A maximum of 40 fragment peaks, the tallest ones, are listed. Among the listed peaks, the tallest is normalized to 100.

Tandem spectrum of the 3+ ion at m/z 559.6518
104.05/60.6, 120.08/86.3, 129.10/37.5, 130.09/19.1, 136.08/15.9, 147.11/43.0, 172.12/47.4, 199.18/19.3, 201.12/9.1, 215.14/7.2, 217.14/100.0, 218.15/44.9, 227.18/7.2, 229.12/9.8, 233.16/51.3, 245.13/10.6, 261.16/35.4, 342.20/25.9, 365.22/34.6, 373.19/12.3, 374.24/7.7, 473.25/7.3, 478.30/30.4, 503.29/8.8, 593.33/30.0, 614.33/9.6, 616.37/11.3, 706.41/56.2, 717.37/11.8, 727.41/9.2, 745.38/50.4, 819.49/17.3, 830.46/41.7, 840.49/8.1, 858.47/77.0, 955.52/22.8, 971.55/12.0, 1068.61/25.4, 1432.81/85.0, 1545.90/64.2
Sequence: MIDRTQLILDIFAK
Reliability: 99%
Modifications: none
Molecular formula: C76H129N19O21S
Precursor error: +0.3 ppm
Share of listed intensity explained: 75%
Bond coverage: 10 of 13
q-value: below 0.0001
Observed mass: 1675.934 Da
Stretches of unproven order: D3-Q6
Ion assignments:
104.05/60.6 M immonium, 120.08/86.3 F immonium, 129.10/37.5 y1-H2O, 130.09/19.1 y1-NH3, 136.08/15.9 unknown, 147.11/43.0 y1, 172.12/47.4 unknown, 199.18/19.3 LI-CO internal, 201.12/9.1 y2-NH3, 215.14/7.2 unknown, 217.14/100.0 a2, 218.15/44.9 y2, 227.18/7.2 LI internal, 229.12/9.8 ID internal, 233.16/51.3 IF-CO internal, 245.13/10.6 b2, 261.16/35.4 IF internal, 342.20/25.9 ILD internal, 365.22/34.6 y3, 373.19/12.3 b6²⁺, 374.24/7.7 unknown, 473.25/7.3 unknown, 478.30/30.4 y4, 503.29/8.8 unknown, 593.33/30.0 y5, 614.33/9.6 unknown, 616.37/11.3 unknown, 706.41/56.2 y6, 717.37/11.8 a6, 727.41/9.2 unknown, 745.38/50.4 b6, 819.49/17.3 y7, 830.46/41.7 unknown, 840.49/8.1 unknown, 858.47/77.0 unknown, 955.52/22.8 unknown, 971.55/12.0 unknown, 1068.61/25.4 unknown, 1432.81/85.0 y12, 1545.90/64.2 y13

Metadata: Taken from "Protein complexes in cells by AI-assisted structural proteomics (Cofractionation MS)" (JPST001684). The sample was sourced from Bacillus subtilis subsp. subtilis str. 168. The sample: strain: 168. Proteolytic enzyme: trypsin. Note that the instrument was Q Exactive.